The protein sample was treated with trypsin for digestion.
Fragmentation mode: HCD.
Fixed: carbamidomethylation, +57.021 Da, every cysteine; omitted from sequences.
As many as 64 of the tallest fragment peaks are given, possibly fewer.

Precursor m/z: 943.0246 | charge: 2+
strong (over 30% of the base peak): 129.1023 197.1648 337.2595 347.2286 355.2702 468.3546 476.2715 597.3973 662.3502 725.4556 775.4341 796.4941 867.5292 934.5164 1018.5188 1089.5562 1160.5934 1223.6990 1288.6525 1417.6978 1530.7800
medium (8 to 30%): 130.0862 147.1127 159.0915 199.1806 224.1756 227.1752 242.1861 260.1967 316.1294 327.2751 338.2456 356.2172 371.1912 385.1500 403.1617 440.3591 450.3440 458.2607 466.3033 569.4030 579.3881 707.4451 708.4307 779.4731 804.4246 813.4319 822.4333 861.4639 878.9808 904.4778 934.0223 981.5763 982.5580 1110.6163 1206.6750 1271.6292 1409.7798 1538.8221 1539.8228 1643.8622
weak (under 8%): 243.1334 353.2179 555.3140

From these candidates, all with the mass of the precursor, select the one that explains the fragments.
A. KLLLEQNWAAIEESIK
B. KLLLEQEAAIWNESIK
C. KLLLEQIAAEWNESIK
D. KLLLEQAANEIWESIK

D: KLLLEQAANEIWESIK. b and y ions matched to peaks: 19 for A, 19 for B, 19 for C and 29 for D.

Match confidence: 99%
Identified fragments: y1 (147.1127), y2 (260.1967), y3 (347.2286), y4 (476.2715), y5 (662.3502), y6 (775.4341), y7 (904.4778), y8 (1018.5188), y9 (1089.5562), y10 (1160.5934), y11 (1288.6525), y12 (1417.6978), y13 (1530.7800), y14 (1643.8622), y14²⁺ (822.4333), y15²⁺ (878.9808), b2 (242.1861), b3 (355.2702), b4 (468.3546), b5 (597.3973), b6 (725.4556), b7 (796.4941), b8 (867.5292), b9 (981.5763), b10 (1110.6163), b11 (1223.6990), b12 (1409.7798), b13 (1538.8221), b14²⁺ (813.4319), y1-H2O (129.1023), y1-NH3 (130.0862), y4-H2O (458.2607), y11-NH3 (1271.6292), b2-H2O (224.1756), b3-H2O (337.2595), b3-NH3 (338.2456), b4-H2O (450.3440), b5-H2O (579.3881), b6-H2O (707.4451), b6-NH3 (708.4307), b7-NH3 (779.4731), b11-NH3 (1206.6750), b14-H2O²⁺ (804.4246), b15-NH3²⁺ (861.4639), a3 (327.2751), a4 (440.3591), a5 (569.4030), precursor-H2O²⁺ (934.0223), precursor-NH3²⁺ (934.5164), int. LL-CO (199.1806), int. LL (227.1752), int. LE (243.1334), int. WE (316.1294), int. LLE (356.2172), int. LEQ (371.1912), int. WES-H2O (385.1500), int. WES (403.1617), W immonium (159.0915), b13+i (1539.8228)